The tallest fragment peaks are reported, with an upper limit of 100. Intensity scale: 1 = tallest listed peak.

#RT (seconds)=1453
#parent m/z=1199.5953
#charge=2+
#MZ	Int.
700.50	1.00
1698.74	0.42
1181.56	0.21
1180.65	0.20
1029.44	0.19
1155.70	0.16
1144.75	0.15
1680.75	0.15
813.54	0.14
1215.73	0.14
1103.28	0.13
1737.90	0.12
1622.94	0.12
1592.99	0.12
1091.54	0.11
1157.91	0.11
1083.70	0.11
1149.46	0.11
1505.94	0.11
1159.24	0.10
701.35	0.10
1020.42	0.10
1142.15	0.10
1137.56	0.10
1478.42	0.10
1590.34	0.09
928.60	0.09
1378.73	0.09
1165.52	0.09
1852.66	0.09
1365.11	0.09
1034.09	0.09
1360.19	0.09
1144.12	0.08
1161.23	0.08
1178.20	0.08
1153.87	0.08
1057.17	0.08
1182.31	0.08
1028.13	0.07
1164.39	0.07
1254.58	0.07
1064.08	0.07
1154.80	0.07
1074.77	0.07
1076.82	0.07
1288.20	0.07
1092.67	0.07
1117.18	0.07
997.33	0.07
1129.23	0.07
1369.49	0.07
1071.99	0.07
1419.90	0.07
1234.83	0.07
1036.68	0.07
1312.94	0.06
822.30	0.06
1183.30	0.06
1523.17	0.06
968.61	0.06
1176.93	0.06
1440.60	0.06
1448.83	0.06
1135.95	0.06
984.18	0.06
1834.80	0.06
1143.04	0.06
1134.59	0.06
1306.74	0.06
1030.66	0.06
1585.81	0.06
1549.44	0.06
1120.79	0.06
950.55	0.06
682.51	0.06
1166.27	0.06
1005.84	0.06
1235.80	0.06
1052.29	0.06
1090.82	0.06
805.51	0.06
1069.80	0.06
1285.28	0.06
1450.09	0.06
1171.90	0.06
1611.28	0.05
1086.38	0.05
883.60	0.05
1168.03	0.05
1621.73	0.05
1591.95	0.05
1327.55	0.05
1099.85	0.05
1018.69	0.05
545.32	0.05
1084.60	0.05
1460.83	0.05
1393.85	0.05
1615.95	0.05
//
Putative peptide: AYVVDLDDEYADTDIPTTLIR, probability 99%
Modifications: none; Calculated mass: 2397.1588 Da; Matched intensity: 34%; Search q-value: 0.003; Observed mass: 2397.176 Da; Specificity: one end was not made by the enzyme
What each peak is: 700.50 -> y6; 1698.74 -> b15; 1029.44 -> y9; 1144.75 -> y10; 1680.75 -> b15-H2O; 813.54 -> y7; 1215.73 -> y11; 1737.90 -> y15; 1622.94 -> y14; 701.35 -> y6 iso1; 1020.42 -> b9; 928.60 -> y8; 1378.73 -> y12; 1165.52 -> b10-H2O; 1254.58 -> b11; 1369.49 -> b12; 1585.81 -> b14; 682.51 -> y6-H2O

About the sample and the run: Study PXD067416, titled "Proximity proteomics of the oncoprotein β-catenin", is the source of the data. This sample is of Homo sapiens origin. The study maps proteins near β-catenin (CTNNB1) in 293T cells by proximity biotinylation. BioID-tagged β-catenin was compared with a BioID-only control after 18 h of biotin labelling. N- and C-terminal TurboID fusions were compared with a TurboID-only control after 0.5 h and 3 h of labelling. Sample conditions: strain: HEK293T; material: cells, streptavidin pull-down of biotinylated proteins; treatment: biotin; dose: 50 µM biotin; time: 18 h biotin labelling; medium: DMEM with 10% fetal bovine serum. Proteins were subjected to digestion with trypsin. Acquisition details: instrument LTQ Orbitrap Velos, fragmentation CID. The fragment scans are low resolution (about ±0.5 m/z).